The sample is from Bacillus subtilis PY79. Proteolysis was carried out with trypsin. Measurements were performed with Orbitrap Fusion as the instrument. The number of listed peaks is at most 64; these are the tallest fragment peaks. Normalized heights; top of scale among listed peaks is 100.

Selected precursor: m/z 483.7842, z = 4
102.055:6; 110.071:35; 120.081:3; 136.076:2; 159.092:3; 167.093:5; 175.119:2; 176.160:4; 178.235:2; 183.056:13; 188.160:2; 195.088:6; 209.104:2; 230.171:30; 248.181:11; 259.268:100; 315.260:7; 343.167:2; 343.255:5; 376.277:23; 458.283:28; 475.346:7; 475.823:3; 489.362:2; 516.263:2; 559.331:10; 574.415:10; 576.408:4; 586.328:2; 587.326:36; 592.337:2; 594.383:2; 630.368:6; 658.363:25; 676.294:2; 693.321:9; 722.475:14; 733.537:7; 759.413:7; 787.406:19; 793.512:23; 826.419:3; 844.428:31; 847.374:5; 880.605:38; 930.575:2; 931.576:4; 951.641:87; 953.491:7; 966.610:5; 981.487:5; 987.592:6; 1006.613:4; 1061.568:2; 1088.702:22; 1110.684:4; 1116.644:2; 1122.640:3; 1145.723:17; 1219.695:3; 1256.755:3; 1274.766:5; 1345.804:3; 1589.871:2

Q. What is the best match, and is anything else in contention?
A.
  [TMT6plex]-IDEAEGHAFK[TMT6plex]K[TMT6plex]	99%

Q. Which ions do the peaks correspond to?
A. y(4) 951.641 | y(3) 880.605 | b(3) 587.326 | Imm-H 110.071 | b(6) 844.428 | cleaved tag 230.171 | b(2) 458.283 | b(4) 658.363 | y(1) 376.277 | y(5) 1088.702 | b(5) 787.406 | y(6) 1145.723 | a(3) 559.331 | y(2) 733.537 | a(5) 759.413 | a(7) 953.491 | a(1) 315.260 | Imm-E 102.055 | a(4) 630.368 | GH internal 195.088 | GH-CO internal 167.093 | b(1) 343.255 | b(7) 981.487 | y(7) 1274.766 | y(8) 1345.804 | Imm-F 120.081 | y(7)-H2O 1256.755 | b(6)-H2O 826.419 | HA internal 209.104 | y(10) 1589.871